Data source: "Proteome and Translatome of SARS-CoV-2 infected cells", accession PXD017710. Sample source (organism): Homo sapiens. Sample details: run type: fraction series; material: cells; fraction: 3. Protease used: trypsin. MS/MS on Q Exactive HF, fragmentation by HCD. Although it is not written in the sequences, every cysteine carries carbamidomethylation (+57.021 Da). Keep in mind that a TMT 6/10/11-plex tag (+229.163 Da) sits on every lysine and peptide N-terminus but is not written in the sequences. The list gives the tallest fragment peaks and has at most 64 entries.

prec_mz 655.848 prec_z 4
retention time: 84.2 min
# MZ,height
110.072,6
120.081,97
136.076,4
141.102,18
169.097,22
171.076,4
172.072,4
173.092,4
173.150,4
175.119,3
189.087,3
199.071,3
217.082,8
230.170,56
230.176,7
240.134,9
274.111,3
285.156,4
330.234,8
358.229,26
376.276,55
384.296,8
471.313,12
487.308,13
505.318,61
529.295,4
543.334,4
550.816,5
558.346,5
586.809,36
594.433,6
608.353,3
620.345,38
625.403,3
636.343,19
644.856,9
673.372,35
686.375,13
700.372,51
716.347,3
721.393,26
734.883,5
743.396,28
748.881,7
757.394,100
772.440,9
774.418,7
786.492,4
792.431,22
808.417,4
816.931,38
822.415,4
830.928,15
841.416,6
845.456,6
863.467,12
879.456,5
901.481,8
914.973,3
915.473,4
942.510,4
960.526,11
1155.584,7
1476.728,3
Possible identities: {"QISDVERDVQNFPAATDEK": 0.99}
Mods: only the fixed ones
Calculated mass: 2619.3546 Da
Intensity explained: 82%
Bond coverage: 18 of 18
Species: Homo sapiens
Measured neutral mass: 2619.363 Da
Order taken from the database: none
Ions assigned: b11^2 757.394, imm F 120.081, y2 505.318, whole tag 230.170, y1 376.276, b10^2 700.372, y3 620.345, b8^2 586.809, b4 673.372, y4 721.393, b1 358.229, PA internal 169.097, y5 792.431, b9^2 636.343, PA-CO internal 141.102, b12^2 830.928, y2-H2O 487.308, b2 471.313, y6 863.467, y7 960.526, b5 772.440, PAA internal 240.134, a1 330.234, TD internal 217.082, b6 901.481, y5-H2O 774.418, b8-NH3 1155.584, b11-NH3^2 748.881, y6-H2O 845.456, b13^2 879.456, b3 558.346, y7-H2O 942.510, b7^2 529.295, b14^2 isotope 915.473, b12-NH3^2 822.415, AT internal 173.092, TD-CO internal 189.087, TD-H2O internal 199.071, b14^2 914.973